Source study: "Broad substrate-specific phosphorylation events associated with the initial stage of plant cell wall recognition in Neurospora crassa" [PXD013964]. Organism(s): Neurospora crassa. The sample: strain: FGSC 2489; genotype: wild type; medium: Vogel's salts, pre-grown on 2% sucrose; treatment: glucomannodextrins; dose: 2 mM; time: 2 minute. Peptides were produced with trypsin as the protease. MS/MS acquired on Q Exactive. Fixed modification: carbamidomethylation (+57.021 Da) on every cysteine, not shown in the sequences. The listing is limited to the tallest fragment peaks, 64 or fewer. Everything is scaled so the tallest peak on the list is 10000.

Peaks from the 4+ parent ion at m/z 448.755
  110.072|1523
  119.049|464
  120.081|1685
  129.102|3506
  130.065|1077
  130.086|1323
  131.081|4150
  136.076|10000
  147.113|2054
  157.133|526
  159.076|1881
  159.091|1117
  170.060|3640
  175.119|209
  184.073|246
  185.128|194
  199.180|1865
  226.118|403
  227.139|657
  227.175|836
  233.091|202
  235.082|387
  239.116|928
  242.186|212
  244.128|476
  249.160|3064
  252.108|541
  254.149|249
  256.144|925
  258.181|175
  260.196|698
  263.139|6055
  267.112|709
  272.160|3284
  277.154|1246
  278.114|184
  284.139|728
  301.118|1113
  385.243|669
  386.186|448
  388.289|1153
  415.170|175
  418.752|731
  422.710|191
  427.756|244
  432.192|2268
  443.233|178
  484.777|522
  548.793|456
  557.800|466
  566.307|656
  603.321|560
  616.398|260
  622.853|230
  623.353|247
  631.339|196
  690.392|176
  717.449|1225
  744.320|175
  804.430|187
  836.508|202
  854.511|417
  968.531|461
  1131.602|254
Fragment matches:
Imm-H: 110.072
y1-H2O: 129.102
y1-NH3: 130.086
a2: 131.081
Imm-Y: 136.076
y1: 147.113
internal AL-CO: 157.133
b2: 159.076
internal AL: 185.128
internal LL-CO: 199.180
internal LL: 227.175
y2-H2O: 242.186
internal DK: 244.128
internal LY-CO: 249.160
internal NH: 252.108
b3-H2O: 254.149
y2: 260.196
b3: 272.160
internal LY: 277.154
internal YN: 278.114
b4: 385.243
y3: 388.289
internal YNH: 415.170
y7-H2O++: 418.752
y7++: 427.756
y8++: 484.777
y9-NH3++: 557.800
y9++: 566.307
y5: 616.398
y10++: 622.853
y10++ isotope: 623.353
y6: 717.449
y7-H2O: 836.508
y7: 854.511
y9: 1131.602
Proposed peptide: SALLYLYNHTLDKLK [very strong, 99%]
Bond coverage: 12 of 14; Species: Neurospora crassa; Measured neutral mass: 1790.991 Da